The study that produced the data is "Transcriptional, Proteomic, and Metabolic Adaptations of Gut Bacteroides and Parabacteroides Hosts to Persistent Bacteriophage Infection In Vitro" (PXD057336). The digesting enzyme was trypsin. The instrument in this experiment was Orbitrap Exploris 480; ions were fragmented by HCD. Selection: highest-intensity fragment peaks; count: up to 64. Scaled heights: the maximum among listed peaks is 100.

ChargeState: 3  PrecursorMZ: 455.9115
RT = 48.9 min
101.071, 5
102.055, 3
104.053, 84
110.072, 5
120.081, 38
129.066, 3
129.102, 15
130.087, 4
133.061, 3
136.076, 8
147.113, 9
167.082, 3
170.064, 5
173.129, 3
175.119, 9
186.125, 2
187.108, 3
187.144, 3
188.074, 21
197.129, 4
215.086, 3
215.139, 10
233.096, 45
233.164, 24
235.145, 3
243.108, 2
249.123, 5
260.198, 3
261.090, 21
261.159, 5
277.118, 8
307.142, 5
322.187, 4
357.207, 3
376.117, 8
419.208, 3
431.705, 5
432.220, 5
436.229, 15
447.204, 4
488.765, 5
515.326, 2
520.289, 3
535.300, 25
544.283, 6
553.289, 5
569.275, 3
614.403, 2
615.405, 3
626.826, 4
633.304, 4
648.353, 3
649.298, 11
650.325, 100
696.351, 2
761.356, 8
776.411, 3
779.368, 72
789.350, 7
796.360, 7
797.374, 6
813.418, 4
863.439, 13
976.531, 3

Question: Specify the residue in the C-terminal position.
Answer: K = lysine.

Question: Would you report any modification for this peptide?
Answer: Nope.

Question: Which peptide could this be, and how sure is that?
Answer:
1. LFEISQQNMKK, very high, 99%

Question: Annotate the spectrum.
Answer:
  101.071 Q immonium
  102.055 E immonium
  104.053 M immonium
  120.081 F immonium
  129.102 y1-H2O
  130.087 y1-NH3
  147.113 y1
  233.164 a2
  261.159 b2
  432.220 y7(2+)
  488.765 y8(2+)
  520.289 y4
  544.283 y9-H2O(2+)
  553.289 y9(2+)
  626.826 y10(2+)
  648.353 y5
  776.411 y6
  863.439 y7
  976.531 y8
Apparently also in the isolation window: MEDVNFR, charge 2, m/z 455.71; its peaks: y1 175.119, b2 261.090, y2 322.187, b3 376.117, y3 436.229, y4 535.300, y5 650.325, y6 779.368